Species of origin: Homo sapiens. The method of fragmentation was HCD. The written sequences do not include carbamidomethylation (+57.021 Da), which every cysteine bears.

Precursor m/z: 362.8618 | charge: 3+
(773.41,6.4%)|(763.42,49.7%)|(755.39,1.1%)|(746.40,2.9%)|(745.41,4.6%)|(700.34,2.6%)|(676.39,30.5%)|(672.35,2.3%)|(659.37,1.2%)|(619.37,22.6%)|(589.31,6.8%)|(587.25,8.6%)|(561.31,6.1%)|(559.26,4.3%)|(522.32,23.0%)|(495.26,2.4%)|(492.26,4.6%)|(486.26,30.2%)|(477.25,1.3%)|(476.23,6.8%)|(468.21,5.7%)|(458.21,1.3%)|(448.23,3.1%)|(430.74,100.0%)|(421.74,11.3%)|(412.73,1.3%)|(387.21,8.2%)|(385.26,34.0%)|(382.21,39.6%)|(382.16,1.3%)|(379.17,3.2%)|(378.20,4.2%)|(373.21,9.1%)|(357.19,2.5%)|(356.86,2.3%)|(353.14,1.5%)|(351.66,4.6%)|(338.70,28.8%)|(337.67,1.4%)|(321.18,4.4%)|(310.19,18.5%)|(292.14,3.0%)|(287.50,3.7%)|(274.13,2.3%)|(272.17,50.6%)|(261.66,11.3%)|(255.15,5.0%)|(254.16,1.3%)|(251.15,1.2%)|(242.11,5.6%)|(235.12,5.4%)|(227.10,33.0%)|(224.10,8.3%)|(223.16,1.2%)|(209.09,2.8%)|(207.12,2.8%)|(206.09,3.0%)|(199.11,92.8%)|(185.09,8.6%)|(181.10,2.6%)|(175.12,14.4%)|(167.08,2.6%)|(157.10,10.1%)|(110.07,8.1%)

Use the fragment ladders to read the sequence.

A precursor at m/z 362.8618 with charge 3+ means a neutral mass of 1085.564 Da.

Take water plus a proton (19.018) as the start and read the y series from the C-terminus:
y1 175.12: +156.10 = R
y2 272.17: +97.05 = P
y3 385.26: +113.09 = L/I
y4 522.32: +137.06 = H
y5 619.37: +97.05 = P
y6 676.39: +57.02 = G
y7 763.42: +87.03 = S
Going from the last y ion to the whole peptide (MH+): 323.15 = maybe H + W; order not shown

We read the b series from the N-terminus, starting from a proton (1.007):
b2 227.10: +226.09 = maybe E + P; order not shown
b ion 468.21: +241.11 = an unresolved gap

Joining the ladders at b 227.10 and y 763.42: 97.06 = P

Sequence with mass gaps: <226.09>PSGPHLPR. Leu and Ile weigh the same, so both are written L.

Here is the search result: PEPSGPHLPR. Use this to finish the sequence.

- PE: calculated 226.095, observed 226.09
Calculated mass 1085.562 Da; observed 1085.564 Da.

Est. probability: 0.99
Peak identities: 430.74 y8++, 199.11 a2, 272.17 y2, 763.42 y7, 382.21 y7++, 385.26 y3, 227.10 b2, 676.39 y6, 486.26 y9-H2O++, 338.70 y6++, 522.32 y4, 619.37 y5, 310.19 y5++, 175.12 y1, 421.74 y8-H2O++, 261.66 y4++, 157.10 internal PS-CO, 373.21 y7-H2O++, 185.09 internal PS, 224.10 internal PSG-H2O, 110.07 imm(H), 589.31 internal PSGPHL, 476.23 internal PSGPH, 468.21 b5, 242.11 internal PSG, 235.12 internal PH, 255.15 y2-NH3, 351.66 b7++, 745.41 y7-H2O, 287.50 y8+++, 379.17 internal SGPH, 292.14 internal GPH, 746.40 y7-NH3, 207.12 internal PH-CO, 209.09 b2-H2O, 167.08 internal PS-H2O, 357.19 precursor-H2O+++ 13C, 495.26 y9++, 356.86 precursor-H2O+++, 254.16 y2-H2O, 251.15 internal HL, 223.16 internal HL-CO